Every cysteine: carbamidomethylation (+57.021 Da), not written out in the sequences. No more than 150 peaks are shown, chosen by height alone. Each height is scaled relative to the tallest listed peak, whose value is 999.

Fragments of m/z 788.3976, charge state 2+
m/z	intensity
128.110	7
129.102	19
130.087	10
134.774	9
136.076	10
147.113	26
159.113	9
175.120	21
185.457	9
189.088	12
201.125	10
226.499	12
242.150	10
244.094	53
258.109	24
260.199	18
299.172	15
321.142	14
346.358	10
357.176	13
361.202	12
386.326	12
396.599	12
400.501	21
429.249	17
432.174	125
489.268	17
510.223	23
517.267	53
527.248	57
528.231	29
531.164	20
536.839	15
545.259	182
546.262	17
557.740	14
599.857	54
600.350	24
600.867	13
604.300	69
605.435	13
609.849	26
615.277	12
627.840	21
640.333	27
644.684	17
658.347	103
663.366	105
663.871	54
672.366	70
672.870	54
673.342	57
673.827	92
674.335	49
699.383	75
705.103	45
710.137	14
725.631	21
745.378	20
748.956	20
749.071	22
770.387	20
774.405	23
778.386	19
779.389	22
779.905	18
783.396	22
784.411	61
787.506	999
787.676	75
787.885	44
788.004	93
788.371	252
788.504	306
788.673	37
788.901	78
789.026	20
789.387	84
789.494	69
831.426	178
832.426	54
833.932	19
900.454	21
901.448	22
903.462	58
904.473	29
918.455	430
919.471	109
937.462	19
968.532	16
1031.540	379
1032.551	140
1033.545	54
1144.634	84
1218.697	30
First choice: TSDQIISGGIDNDIK (almost certain)
Formula: C65H110N18O27
Calculated monoisotopic mass: 1574.7788 Da
Explained intensity: 39%
Bonds covered: 10 of 14
Organism: Homo sapiens
Neutral mass: 1574.781 Da
Order not shown by the fragments: T1-S2, D3-Q4, G9-I10, N12-D13
Ions assigned: 129.102 y1-H2O | 130.087 y1-NH3 | 147.113 y1 | 189.088 b2 | 201.125 internal IS | 242.150 internal QI | 244.094 internal DQ | 260.199 y2 | 357.176 internal DQI | 432.174 b4 | 489.268 y4 | 517.267 a5 | 527.248 b5-H2O | 528.231 b5-NH3 | 545.259 b5 | 546.262 b5 isotope | 604.300 y5 | 627.840 y12-H2O++ | 640.333 b6-H2O | 658.347 b6 | 745.378 b7 | 774.405 y7 | 779.389 precursor-H2O++ | 831.426 y8 | 832.426 y8 isotope | 900.454 y9-H2O | 918.455 y9 | 1031.540 y10 | 1032.551 y10 isotope | 1033.545 y10 2nd isotope | 1144.634 y11

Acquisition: The biological source of the sample is Homo sapiens. How were the ions fragmented? By HCD.